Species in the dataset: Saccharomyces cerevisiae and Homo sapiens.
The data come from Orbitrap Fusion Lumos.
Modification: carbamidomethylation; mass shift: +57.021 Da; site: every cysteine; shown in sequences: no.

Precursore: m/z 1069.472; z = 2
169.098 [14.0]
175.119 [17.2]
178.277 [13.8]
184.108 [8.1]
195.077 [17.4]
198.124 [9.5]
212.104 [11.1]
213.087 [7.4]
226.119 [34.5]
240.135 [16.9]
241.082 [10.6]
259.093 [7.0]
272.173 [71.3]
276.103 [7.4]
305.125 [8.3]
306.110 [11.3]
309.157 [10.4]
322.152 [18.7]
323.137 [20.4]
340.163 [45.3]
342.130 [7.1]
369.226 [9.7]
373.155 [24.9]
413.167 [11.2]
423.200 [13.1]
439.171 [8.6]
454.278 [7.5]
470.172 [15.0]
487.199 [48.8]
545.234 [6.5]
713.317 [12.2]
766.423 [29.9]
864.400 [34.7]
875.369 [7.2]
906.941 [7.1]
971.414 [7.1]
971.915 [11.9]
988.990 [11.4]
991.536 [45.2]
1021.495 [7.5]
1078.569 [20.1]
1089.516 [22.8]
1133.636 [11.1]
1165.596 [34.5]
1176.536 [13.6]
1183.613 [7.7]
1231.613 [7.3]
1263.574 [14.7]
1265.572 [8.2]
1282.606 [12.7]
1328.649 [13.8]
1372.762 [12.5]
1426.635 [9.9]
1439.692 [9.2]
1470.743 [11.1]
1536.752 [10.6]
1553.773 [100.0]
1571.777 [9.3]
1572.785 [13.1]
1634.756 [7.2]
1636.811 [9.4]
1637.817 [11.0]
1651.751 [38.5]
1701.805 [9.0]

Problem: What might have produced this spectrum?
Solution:
1. NPQM(ox)PQYSSPQPGSALS(ph)PR - firm

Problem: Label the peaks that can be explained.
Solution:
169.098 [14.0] [unassigned]
175.119 [17.2] [y1]
178.277 [13.8] [unassigned]
184.108 [8.1] [a2]
195.077 [17.4] [b2-NH3]
198.124 [9.5] [internal PQ-CO]
212.104 [11.1] [b2]
213.087 [7.4] [unassigned]
226.119 [34.5] [internal PQ]
240.135 [16.9] [unassigned]
241.082 [10.6] [unassigned]
259.093 [7.0] [unassigned]
272.173 [71.3] [y2]
276.103 [7.4] [internal QM(ox)]
305.125 [8.3] [unassigned]
306.110 [11.3] [unassigned]
309.157 [10.4] [unassigned]
322.152 [18.7] [b3-H2O]
323.137 [20.4] [b3-NH3]
340.163 [45.3] [b3]
342.130 [7.1] [unassigned]
369.226 [9.7] [unassigned]
373.155 [24.9] [internal PQM(ox)]
413.167 [11.2] [unassigned]
423.200 [13.1] [b4-CH4SO]
439.171 [8.6] [y3]
454.278 [7.5] [y4-H3PO4]
470.172 [15.0] [b4-NH3]
487.199 [48.8] [b4]
545.234 [6.5] [unassigned]
713.317 [12.2] [unassigned]
766.423 [29.9] [y8-H3PO4]
864.400 [34.7] [y8]
875.369 [7.2] [b7]
906.941 [7.1] [unassigned]
971.414 [7.1] [unassigned]
971.915 [11.9] [unassigned]
988.990 [11.4] [unassigned]
991.536 [45.2] [y10-H3PO4]
1021.495 [7.5] [unassigned]
1078.569 [20.1] [y11-H3PO4]
1089.516 [22.8] [y10]
1133.636 [11.1] [unassigned]
1165.596 [34.5] [y12-H3PO4]
1176.536 [13.6] [y11]
1183.613 [7.7] [unassigned]
1231.613 [7.3] [unassigned]
1263.574 [14.7] [y12]
1265.572 [8.2] [unassigned]
1282.606 [12.7] [unassigned]
1328.649 [13.8] [unassigned]
1372.762 [12.5] [unassigned]
1426.635 [9.9] [y13]
1439.692 [9.2] [unassigned]
1470.743 [11.1] [unassigned]
1536.752 [10.6] [unassigned]
1553.773 [100.0] [y15-H3PO4]
1571.777 [9.3] [unassigned]
1572.785 [13.1] [unassigned]
1634.756 [7.2] [unassigned]
1636.811 [9.4] [unassigned]
1637.817 [11.0] [unassigned]
1651.751 [38.5] [y15]
1701.805 [9.0] [unassigned]

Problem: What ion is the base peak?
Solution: At m/z 1553.773 the ion is y15-H3PO4, which denotes the last 15 residues (PQYSSPQPGSALSPR), charge 1+ after loss of phosphoric acid.

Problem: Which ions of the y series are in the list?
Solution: y1, y2, y3, y8, y10, y11, y12, y13 and y15.

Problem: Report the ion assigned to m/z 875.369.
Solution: At m/z 875.369: b7, corresponding to the first 7 residues (NPQMPQY), charge 1+.

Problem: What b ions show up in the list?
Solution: b2, b3, b4 and b7.